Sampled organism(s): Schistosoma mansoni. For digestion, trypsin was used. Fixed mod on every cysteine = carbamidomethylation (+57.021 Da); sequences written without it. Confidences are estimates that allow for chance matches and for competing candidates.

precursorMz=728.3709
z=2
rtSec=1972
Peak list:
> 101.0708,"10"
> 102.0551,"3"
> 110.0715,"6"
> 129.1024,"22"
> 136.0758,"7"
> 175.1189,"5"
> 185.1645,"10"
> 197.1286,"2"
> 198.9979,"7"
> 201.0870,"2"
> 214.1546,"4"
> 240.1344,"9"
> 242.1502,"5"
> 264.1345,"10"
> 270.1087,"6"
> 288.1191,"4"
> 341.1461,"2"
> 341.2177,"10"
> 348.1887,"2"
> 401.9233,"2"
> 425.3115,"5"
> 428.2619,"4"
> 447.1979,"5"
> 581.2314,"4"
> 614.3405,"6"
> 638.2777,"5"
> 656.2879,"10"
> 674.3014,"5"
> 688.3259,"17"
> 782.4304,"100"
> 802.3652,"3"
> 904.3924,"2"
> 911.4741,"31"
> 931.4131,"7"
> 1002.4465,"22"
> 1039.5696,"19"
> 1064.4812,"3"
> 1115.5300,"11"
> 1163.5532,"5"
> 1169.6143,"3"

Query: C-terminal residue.
Lysine [K].

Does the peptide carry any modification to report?
No modifications to list.

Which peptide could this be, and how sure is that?
VIQIAENPQDSNK
Estimated probability: 90%

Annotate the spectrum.
- 101.07: immonium Q
- 102.06: immonium E
- 129.10: y_1-H2O
- 185.16: a_2
- 341.15: int. ENP
- 341.22: b_3
- 348.19: y_3
- 688.33: y_6
- 802.37: y_7
- 931.41: y_8
- 1002.45: y_9
- 1115.53: y_10
Likely co-fragmented peptide: ESAEKEPAWGPVR, charge 2, m/z 728.36; its peaks: y_1 175.12, b_3 288.12, y_4 428.26, y_5 614.34, b_6 674.30, y_7 782.43, y_8 911.47, y_9 1039.57